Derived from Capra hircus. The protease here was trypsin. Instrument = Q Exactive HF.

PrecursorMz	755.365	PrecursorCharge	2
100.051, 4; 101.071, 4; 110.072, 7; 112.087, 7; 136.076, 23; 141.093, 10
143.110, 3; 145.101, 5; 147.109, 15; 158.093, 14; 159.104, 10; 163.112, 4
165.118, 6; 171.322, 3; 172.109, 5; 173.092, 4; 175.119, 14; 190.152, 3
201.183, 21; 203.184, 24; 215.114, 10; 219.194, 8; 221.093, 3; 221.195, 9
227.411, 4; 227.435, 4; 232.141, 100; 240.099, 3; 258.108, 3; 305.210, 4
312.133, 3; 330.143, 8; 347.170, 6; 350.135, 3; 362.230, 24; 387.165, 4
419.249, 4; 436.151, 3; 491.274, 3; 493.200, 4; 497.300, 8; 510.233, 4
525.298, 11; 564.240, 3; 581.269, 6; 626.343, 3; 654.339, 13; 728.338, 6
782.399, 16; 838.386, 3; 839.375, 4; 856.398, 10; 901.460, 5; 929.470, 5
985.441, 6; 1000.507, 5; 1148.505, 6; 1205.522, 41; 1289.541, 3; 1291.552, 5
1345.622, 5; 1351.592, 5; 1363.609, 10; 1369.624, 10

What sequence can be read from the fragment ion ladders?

For precursor m/z 755.365 and charge 2+: neutral mass 1508.715 Da.

From a start of water plus a proton (19.018), the y ions read from the C-terminal end:
y1 175.119: +156.101 = R
y2 232.141: +57.022 = G
y3 347.170: +115.029 = D
y4 510.233: +163.063 = Y
y5 581.269: +71.036 = A
y6 728.338: +147.069 = F
y7 856.398: +128.060 = Q
y8 985.441: +129.043 = E
y9 1148.505: +163.064 = Y
What remains between the final y ion and the whole peptide (MH+)? 361.22 = G with the terminal +304.21

b ions read from the N-terminal end; the starting point is a proton (1.007):
b2 525.298: +524.291 = a mass that would fit G + Y, after taking off the terminal +304.21
b3 654.339: +129.041 = E
b4 782.399: +128.060 = Q
b5 929.470: +147.071 = F
b6 1000.507: +71.037 = A

Matched peptide: [iTRAQ8plex]-GYEQFAYDGR. Calculated mass: 1508.720 Da.

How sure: 99%
Assigned peaks:
232.141 → y2
136.076 → Imm-Y
782.399 → b4
158.093 → y1-NH3
175.119 → y1
654.339 → b3
525.298 → b2
215.114 → y2-NH3
856.398 → y7
497.300 → a2
330.143 → y3-NH3
112.087 → Imm-R-NH3
581.269 → y5
347.170 → y3
1148.505 → y9
985.441 → y8
728.338 → y6
929.470 → b5
1000.507 → b6
839.375 → y7-NH3
510.233 → y4
101.071 → Imm-Q
350.135 → int(AYD)
258.108 → int(EQ)
626.343 → a3
838.386 → y7-H2O
564.240 → y5-NH3
240.099 → int(EQ-H2O)